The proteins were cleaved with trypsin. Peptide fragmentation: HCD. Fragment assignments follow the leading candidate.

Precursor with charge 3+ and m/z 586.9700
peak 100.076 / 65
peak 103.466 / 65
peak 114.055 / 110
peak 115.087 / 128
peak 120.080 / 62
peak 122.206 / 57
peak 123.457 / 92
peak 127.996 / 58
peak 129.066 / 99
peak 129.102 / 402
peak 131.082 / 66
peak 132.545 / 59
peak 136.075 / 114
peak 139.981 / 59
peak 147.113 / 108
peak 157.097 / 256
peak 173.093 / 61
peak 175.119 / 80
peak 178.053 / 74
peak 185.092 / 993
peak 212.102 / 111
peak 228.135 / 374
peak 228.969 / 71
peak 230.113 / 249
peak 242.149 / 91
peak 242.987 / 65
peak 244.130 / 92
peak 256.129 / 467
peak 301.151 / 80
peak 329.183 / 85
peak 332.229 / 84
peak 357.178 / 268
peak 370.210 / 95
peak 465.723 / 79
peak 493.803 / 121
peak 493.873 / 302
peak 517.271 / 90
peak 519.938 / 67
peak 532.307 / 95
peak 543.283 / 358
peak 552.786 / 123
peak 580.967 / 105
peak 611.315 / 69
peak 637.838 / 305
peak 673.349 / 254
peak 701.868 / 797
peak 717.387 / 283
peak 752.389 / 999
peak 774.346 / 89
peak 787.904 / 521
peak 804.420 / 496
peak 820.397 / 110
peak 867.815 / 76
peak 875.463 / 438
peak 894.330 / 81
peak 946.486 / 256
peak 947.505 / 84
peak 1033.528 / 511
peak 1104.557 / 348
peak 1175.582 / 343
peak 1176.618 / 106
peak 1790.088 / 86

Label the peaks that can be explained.
752.389 is y17(2+); 185.092 is b2; 701.868 is y16(2+); 787.904 is y18(2+); 1033.528 is y11; 804.420 is y8; 256.129 is b3; 875.463 is y9; 129.102 is y1-H2O; 228.135 is a3; 1104.557 is y12; 1175.582 is y13; 637.838 is y14(2+); 717.387 is y7; 357.178 is b4; 946.486 is y10; 157.097 is a2; 673.349 is y15(2+); 230.113 is int ATG; 552.786 is y12(2+); 212.102 is int ATG-H2O; 114.055 is b1; 147.113 is y1; 580.967 is p-H2O(3+); 129.066 is int GA; 532.307 is y5; 244.130 is int AAT; 242.149 is int AVA; 517.271 is y11(2+); 329.183 is a4; 332.229 is y3; 301.151 is int AATG; 173.093 is int AT

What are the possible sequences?
[Acetyl]-AAATGAVAASAASGQAEGKK, near certain

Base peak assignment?
m/z 752.389 corresponds to y17(2+), i.e. the last 17 residues (TGAVAASAASGQAEGKK), charge 2+.

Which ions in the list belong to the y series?
y1, y3, y5, y7, y8, y9, y10, y11, y12, y13, y14, y15, y16, y17 and y18.